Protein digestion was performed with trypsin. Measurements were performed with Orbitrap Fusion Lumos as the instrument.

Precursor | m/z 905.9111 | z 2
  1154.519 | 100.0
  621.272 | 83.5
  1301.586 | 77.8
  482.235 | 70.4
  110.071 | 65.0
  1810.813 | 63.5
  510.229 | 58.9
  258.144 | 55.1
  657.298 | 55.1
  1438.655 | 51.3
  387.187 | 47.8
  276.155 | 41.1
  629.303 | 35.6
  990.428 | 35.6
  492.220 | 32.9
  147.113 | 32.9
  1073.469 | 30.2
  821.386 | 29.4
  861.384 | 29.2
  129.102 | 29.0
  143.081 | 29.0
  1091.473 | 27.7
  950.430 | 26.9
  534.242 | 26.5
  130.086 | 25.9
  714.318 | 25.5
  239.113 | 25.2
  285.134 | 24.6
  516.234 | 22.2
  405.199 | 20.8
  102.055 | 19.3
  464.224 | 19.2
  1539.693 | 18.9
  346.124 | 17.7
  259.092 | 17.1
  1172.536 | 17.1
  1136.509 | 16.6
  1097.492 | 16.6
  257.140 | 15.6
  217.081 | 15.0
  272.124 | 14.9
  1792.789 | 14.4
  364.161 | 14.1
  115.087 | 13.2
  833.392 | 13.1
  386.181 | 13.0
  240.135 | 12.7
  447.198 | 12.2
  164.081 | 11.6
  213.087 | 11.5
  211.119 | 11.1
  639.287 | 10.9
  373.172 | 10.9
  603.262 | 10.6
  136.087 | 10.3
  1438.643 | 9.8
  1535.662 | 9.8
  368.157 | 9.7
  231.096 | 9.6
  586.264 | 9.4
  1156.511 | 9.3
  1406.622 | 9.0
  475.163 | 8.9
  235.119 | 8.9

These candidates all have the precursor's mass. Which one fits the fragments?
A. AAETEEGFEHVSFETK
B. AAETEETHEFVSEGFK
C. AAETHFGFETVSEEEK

C. Matches among the b and y ions: 6 for A, 6 for B and 24 for C.

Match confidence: 99%
Annotation: 147.113 = y1, 276.155 = y2, 405.199 = y3, 534.242 = y4, 621.272 = y5, 821.386 = y7, 950.430 = y8, 1097.492 = y9, 1154.519 = y10, 1301.586 = y11, 1438.643 = y12, 1539.693 = y13, 143.081 = b2, 272.124 = b3, 373.172 = b4, 510.229 = b5, 657.298 = b6, 714.318 = b7, 861.384 = b8, 990.428 = b9, 1091.473 = b10, 639.287 = b12 2+, 1406.622 = b13, 1535.662 = b14, 129.102 = y1-H2O, 130.086 = y1-NH3, 258.144 = y2-H2O, 387.187 = y3-H2O, 516.234 = y4-H2O, 603.262 = y5-H2O, 1136.509 = y10-H2O, 492.220 = b5-H2O, 1073.469 = b10-H2O, 1172.536 = b11-H2O, 115.087 = a2, 482.235 = a5, 629.303 = a6, 833.392 = a8, 1810.813 = precursor, 211.119 = internal TH-CO, 213.087 = internal ET-H2O, 217.081 = internal SE, 231.096 = internal ET, 239.113 = internal TH, 257.140 = internal HF-CO, 259.092 = internal EE, 285.134 = internal HF, 346.124 = internal SEE, 368.157 = internal ETH, 386.181 = internal THF, 475.163 = internal SEEE, 102.055 = E immonium, 110.071 = H immonium